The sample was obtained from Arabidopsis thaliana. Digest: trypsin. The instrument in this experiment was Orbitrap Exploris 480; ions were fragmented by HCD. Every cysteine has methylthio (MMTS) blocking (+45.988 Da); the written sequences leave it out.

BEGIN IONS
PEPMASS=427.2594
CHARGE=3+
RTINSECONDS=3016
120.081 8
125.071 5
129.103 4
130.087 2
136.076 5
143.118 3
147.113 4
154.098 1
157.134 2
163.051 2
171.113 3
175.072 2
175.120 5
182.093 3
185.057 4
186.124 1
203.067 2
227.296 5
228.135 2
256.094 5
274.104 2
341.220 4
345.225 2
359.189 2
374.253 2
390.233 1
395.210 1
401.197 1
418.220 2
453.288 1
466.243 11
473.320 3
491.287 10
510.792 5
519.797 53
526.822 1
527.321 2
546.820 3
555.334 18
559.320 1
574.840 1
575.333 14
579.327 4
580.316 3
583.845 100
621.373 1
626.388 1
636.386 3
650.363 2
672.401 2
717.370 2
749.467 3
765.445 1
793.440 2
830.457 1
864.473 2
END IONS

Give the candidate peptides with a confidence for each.
LGGFRLYVARK
Estimated confidence: 0.99
Close rivals: none

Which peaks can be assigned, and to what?
immonium F (120.081); y1-H2O (129.103); y1-NH3 (130.087); immonium Y (136.076); a2 (143.118); y1 (147.113); b2 (171.113); b3 (228.135); y3 (374.253); internal-GGFR (418.220); y7++ (453.288); y4 (473.320); y8++ (526.822); y9-NH3++ (546.820); y9++ (555.334); y10-NH3++ (575.333); y10++ (583.845); y5 (636.386); y6 (749.467)

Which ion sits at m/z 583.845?
m/z 583.845: y10++, the last 10 residues (GGFRLYVARK), charge 2+.

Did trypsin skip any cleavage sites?
missed=2; after R5 and R10.

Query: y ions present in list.
y1, y3, y4, y5, y6, y7, y8, y9 and y10.